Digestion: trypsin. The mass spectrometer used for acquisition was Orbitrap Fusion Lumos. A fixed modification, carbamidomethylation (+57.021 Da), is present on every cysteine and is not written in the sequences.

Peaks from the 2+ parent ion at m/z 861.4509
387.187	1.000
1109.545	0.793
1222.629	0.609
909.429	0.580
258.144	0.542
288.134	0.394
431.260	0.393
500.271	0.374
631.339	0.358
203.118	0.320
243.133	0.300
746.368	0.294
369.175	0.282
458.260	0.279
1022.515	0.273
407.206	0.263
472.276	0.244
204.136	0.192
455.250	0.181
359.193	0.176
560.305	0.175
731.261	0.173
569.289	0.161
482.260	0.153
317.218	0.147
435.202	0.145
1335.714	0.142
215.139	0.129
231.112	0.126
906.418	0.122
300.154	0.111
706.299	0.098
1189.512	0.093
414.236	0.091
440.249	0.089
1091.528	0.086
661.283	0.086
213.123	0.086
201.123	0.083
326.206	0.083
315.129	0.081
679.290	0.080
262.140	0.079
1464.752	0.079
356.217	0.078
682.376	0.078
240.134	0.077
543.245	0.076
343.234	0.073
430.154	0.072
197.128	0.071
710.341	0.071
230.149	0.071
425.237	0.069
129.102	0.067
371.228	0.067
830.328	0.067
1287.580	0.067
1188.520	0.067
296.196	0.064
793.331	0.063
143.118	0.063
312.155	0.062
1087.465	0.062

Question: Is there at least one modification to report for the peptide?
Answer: Modifications to report: none.

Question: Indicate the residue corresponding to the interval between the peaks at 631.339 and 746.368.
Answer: Gap 115.029: aspartate (D), residue mass 115.027.

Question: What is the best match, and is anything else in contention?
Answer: SGIEILSLYDAENLGK (confident)

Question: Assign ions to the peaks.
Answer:
y1-H2O	129.102
internal-LS	201.123
y2	204.136
internal-IE-CO	215.139
a3	230.149
b3-H2O	240.134
internal-IE	243.133
b3	258.144
internal-GIE	300.154
internal-AEN	315.129
y3	317.218
internal-IEI	356.217
a4	359.193
b4-H2O	369.175
b4	387.187
y4-NH3	414.236
internal-DAEN	430.154
y4	431.260
a5	472.276
b5-H2O	482.260
b5	500.271
y5	560.305
y6	631.339
b7-H2O	682.376
y7	746.368
y8	909.429
y9	1022.515
y10-H2O	1091.528
y10	1109.545
y11	1222.629
y12	1335.714
y13	1464.752

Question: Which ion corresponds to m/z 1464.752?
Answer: The peak at m/z 1464.752 belongs to y13, i.e. the last 13 residues (EILSLYDAENLGK), charge 1+.

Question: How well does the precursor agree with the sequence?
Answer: Calculation gives m/z 861.4514, hence an error of -0.6 ppm.

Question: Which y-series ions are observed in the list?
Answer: y2, y3, y4, y5, y6, y7, y8, y9, y10, y11, y12 and y13.

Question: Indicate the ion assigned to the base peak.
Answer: Ion b4 is the peak at m/z 387.187: the first 4 residues (SGIE), charge 1+.